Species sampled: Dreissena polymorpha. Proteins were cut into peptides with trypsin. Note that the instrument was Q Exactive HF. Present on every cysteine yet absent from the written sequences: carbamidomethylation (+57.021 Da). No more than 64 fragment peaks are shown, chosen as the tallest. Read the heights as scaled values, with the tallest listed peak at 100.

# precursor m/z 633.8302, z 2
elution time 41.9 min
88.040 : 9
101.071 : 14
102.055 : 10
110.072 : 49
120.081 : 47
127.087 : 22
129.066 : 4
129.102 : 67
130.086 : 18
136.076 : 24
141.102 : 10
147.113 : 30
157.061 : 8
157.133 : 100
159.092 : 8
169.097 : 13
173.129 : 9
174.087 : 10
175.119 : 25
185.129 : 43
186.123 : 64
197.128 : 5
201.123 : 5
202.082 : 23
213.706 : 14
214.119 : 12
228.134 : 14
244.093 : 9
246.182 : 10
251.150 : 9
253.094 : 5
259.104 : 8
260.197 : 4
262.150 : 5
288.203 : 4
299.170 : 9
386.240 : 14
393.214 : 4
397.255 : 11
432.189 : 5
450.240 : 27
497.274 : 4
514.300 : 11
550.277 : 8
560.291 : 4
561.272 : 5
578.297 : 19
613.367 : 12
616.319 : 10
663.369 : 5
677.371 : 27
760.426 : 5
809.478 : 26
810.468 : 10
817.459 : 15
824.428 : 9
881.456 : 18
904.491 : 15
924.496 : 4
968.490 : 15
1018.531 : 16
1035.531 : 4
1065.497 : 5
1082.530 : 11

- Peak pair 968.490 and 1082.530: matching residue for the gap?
  The gap comes to 114.040. The residue that fits is asparagine (N), residue mass 114.043.

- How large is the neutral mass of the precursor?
  1265.646 Da. Working: subtract the proton mass 1.00728 from the m/z, then multiply by 2.

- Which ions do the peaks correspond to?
  147.113: y1; 246.182: y2; 393.214: y3; 450.240: y4; 578.297: y5; 677.371: y6; 824.428: y7; 881.456: y8; 968.490: y9; 1082.530: y10; 185.129: b2; 299.170: b3; 129.102: y1-18; 130.086: y1-17; 386.240: y4-64; 514.300: y5-64; 561.272: y5-17; 613.367: y6-64; 817.459: y8-64; 904.491: y9-64; 1018.531: y10-64; 1065.497: y10-17; 157.133: a2; 259.104: internal NSG; 432.189: internal VQGM(ox); 101.071: immonium Q; 120.081: immonium F

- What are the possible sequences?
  {"ALNSGFVQGM(ox)VK": 0.99}